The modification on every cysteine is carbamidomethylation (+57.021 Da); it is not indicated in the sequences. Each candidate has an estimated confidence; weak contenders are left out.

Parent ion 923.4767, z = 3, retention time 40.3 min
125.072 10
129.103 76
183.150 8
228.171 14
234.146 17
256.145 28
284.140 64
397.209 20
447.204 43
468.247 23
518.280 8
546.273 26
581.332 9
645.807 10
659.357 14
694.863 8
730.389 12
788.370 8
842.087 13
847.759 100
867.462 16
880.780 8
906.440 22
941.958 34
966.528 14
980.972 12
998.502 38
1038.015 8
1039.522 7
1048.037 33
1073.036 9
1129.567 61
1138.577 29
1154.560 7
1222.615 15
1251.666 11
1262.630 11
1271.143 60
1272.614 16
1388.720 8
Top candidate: KVPWYVLAGNHDHLGN[Deamidated]VSAQIAYSK [99%]
Elemental formula: C127H190N34O36 | Theoretical neutral mass: 2767.4082 Da | Error: +0.0 ppm | Matched intensity: 88% | Source protein: Tartrate-resistant acid phosphatase type 5 (ACP5, P13686) | Location: 101-125 | Observed mass: 2767.408 Da | Stretches of unproven order: G9-D12, G15-N16, S18-Q20, S24-K25
Peak annotations:
- 129.10: y1-H2O
- 228.17: b2
- 234.15: y2
- 256.15: internal PW-CO
- 284.14: internal PW
- 397.21: y3
- 447.20: internal PWY
- 468.25: y4
- 546.27: internal VPWY
- 581.33: y5
- 659.36: internal PWYVL
- 694.86: y13++
- 730.39: internal PWYVLA
- 847.76: y23+++
- 867.46: y8
- 880.78: y24+++
- 906.44: y17++
- 941.96: y18++
- 966.53: y9
- 998.50: y19++
- 1039.52: y20-NH3++
- 1048.04: y20++
- 1129.57: y21++
- 1138.58: y11
- 1222.62: y22++
- 1251.67: y12
- 1262.63: y23-NH3++
- 1271.14: y23++
- 1388.72: y13

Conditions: Sample from Homo sapiens. Protease for the digest: trypsin. Fragmentation method: HCD.